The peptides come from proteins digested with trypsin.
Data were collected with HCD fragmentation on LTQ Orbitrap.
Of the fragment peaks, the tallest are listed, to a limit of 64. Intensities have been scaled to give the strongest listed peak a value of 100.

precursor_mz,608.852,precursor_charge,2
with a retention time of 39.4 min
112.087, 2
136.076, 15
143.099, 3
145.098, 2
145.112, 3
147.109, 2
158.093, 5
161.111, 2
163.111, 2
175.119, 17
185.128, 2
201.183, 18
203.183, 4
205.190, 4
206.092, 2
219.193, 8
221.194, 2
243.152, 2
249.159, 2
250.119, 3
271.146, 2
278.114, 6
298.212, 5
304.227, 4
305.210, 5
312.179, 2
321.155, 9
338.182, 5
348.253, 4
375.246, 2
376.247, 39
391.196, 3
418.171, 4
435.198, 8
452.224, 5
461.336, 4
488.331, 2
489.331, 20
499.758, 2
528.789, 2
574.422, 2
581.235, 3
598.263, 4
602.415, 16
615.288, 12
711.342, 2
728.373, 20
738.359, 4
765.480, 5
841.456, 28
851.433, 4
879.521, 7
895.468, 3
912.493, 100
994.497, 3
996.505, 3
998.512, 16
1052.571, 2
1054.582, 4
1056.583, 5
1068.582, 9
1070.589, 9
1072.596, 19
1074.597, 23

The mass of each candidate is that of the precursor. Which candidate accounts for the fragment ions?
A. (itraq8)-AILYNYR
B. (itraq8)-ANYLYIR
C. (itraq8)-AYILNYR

Best fit: A
The counts of b and y ions that match are 11 for A, 3 for B and 7 for C.

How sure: near certain, 99%
Fragment annotation: 112.087 immonium R-17, 136.076 immonium Y, 158.093 y1-17, 175.119 y1, 250.119 internal YN-28, 278.114 internal YN, 305.210 cleaved tag, 321.155 y2-17, 338.182 y2, 348.253 a1, 376.247 b1, 391.196 internal LYN, 435.198 y3-17, 452.224 y3, 461.336 a2, 489.331 b2, 574.422 a3, 598.263 y4-17, 602.415 b3, 615.288 y4, 711.342 y5-17, 728.373 y5, 765.480 b4, 841.456 y6, 879.521 b5